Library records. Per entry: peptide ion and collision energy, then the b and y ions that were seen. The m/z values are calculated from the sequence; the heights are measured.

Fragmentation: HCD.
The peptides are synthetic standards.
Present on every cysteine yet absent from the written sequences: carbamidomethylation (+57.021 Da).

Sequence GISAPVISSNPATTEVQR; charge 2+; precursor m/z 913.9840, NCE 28
(171.11 8) <b2>
(175.12 4) <y1>
(258.14 15) <b3>
(303.18 10) <y2>
(329.18 9) <b4>
(402.25 8) <y3>
(426.23 4) <b5>
(525.30 14) <b6>
(531.29 9) <y4>
(632.34 13) <y5>
(638.39 13) <b7>
(651.84 6) <y12(2+)>
(725.42 5) <b8>
(733.38 12) <y6>
(749.90 99) <y14(2+)>
(785.42 14) <y15(2+)>
(804.42 6) <y7>
(812.45 2) <b9>
(828.93 4) <y16(2+)>
(885.47 1) <y17(2+)>
(901.47 100) <y8>
(926.49 6) <b10>
(1015.52 24) <y9>
(1094.58 1) <b12>
(1102.55 33) <y10>
(1189.58 82) <y11>
(1195.63 1) <b13>
(1302.66 35) <y12>
(1401.73 5) <y13>
(1498.79 45) <y14>
(1569.82 1) <y15>

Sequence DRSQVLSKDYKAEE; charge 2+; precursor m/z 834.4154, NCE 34
(148.06 17) <y1>
(272.14 18) <b2>
(348.14 9) <y3>
(359.17 16) <b3>
(457.76 8) <b8(2+)>
(476.24 45) <y4>
(487.23 26) <b4>
(515.27 63) <b9(2+)>
(586.29 50) <b5>
(596.80 20) <b10(2+)>
(639.30 25) <y5>
(660.85 27) <b11(2+)>
(696.37 17) <b12(2+)>
(699.38 79) <b6>
(760.89 10) <b13(2+)>
(786.41 42) <b7>
(914.51 46) <b8>
(1029.53 100) <b9>
(1192.60 14) <b10>

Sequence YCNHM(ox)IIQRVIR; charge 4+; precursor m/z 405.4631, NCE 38
(175.12 100) <y1>
(288.11 3) <b4(2+)>
(288.20 17) <y2>
(324.10 5) <b2>
(336.22 21) <y5(2+)>
(387.27 28) <y3>
(392.76 52) <y6(2+)>
(394.57 11) <y9(3+)>
(449.30 89) <y7(2+)>
(522.82 11) <y8(2+)>
(575.20 3) <b4>
(591.35 7) <y9(2+)>
(671.43 3) <y5>
(784.52 3) <y6>
(897.60 3) <y7>

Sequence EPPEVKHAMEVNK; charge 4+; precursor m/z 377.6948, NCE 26
(147.11 14) <y1>
(227.10 14) <b2>
(261.16 10) <y2>
(352.53 7) <y9(3+)>
(360.22 7) <y3>
(414.71 13) <y7(2+)>
(427.89 100) <y11(3+)>
(478.75 3) <y8(2+)>
(489.27 11) <y4>
(510.25 6) <b9(2+)>
(528.29 10) <y9(2+)>
(592.81 10) <y10(2+)>
(620.31 10) <y5>
(691.34 10) <y6>
(828.40 5) <y7>

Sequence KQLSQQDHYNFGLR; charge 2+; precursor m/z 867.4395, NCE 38
(175.12 31) <y1>
(257.16 10) <b2>
(345.22 13) <y3>
(370.24 10) <b3>
(492.29 16) <y4>
(606.34 28) <y5>
(739.36 6) <y12(2+)>
(769.40 27) <y6>
(803.39 7) <y13(2+)>
(906.46 100) <y7>
(1021.48 30) <y8>
(1149.54 29) <y9>
(1277.60 14) <y10>
(1364.63 39) <y11>
(1477.72 25) <y12>
(1605.78 5) <y13>

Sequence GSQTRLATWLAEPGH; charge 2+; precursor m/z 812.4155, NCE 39
(145.06 1) <b2>
(156.08 100) <y1>
(213.10 38) <y2>
(273.12 1) <b3>
(310.15 48) <y3>
(374.17 2) <b4>
(408.22 1) <b8(2+)>
(439.19 1) <y4>
(501.26 1) <b9(2+)>
(510.23 1) <y5>
(530.27 5) <b5>
(623.31 1) <y6>
(643.35 1) <b6>
(714.39 3) <b7>
(815.44 5) <b8>
(1001.52 8) <b9>
(1114.60 4) <b10>
(1185.64 5) <b11>
(1314.68 10) <b12>
(1468.75 2) <b14>

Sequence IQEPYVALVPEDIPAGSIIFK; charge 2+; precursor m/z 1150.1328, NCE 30
(242.15 13) <b2>
(294.18 4) <y2>
(371.19 11) <b3>
(407.27 2) <y3>
(468.25 1) <b4>
(520.35 2) <y4>
(607.38 2) <y5>
(631.31 3) <b5>
(664.40 3) <y6>
(730.38 12) <b6>
(785.45 3) <y15(2+)>
(801.41 13) <b7>
(832.49 32) <y8>
(914.50 13) <b8>
(945.58 11) <y9>
(1013.57 10) <b9>
(1060.60 3) <y10>
(1286.70 100) <y12>
(1385.77 19) <y13>
(1498.85 10) <y14>
(1569.89 14) <y15>
(1668.96 2) <y16>
(1929.07 2) <y18>

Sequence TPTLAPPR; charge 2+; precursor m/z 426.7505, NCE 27
(175.12 8) <y1>
(199.11 39) <b2>
(272.17 4) <y2>
(277.18 3) <y5(2+)>
(300.16 12) <b3>
(327.70 1) <y6(2+)>
(369.22 67) <y3>
(376.23 68) <y7(2+)>
(413.24 7) <b4>
(440.26 100) <y4>
(484.28 6) <b5>
(553.35 65) <y5>
(654.39 80) <y6>
(751.45 7) <y7>